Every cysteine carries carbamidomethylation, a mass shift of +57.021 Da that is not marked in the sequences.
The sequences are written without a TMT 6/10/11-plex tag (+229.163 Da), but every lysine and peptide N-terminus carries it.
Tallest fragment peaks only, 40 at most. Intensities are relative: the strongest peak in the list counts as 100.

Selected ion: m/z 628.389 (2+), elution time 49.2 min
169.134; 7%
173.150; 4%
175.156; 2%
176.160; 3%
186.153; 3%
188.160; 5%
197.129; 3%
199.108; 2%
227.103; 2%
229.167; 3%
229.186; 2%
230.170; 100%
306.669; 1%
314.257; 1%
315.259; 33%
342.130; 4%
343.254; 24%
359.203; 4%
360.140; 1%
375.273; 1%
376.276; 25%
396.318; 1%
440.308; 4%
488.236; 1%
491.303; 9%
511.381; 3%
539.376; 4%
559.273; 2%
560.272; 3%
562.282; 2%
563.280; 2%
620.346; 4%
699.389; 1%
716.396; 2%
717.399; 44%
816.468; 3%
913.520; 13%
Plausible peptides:
- IPVPEDK: 99%
Mods: only the fixed ones | Elemental formula: C52[13C]8H100N10[15N]2O16 | Bonds covered: 6 of 6 | Protein: ATP synthase peripheral stalk subunit d, mitochondrial (Atp5pd, Q9DCX2) | Precursor neutral mass: 1254.763 Da | Order not shown by the fragments: none
Peaks accounted for:
mz,ion
376.276,y1
491.303,y2
620.346,y3
717.399,y4
359.203,y4²⁺
816.468,y5
913.520,y6
343.254,b1
440.308,b2
539.376,b3
699.389,y4-H2O
315.259,a1
511.381,a3
169.134,int. PV-CO
197.129,int. PV
199.108,int. PE-CO
227.103,int. PE
342.130,int. PED
230.170,tag ion

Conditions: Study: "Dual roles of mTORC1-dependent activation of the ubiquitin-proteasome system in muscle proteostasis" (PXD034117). Sample organism: Mus musculus. Sample details: material: skeletal muscle. Proteolysis was carried out with trypsin. The instrument used was Q Exactive HF.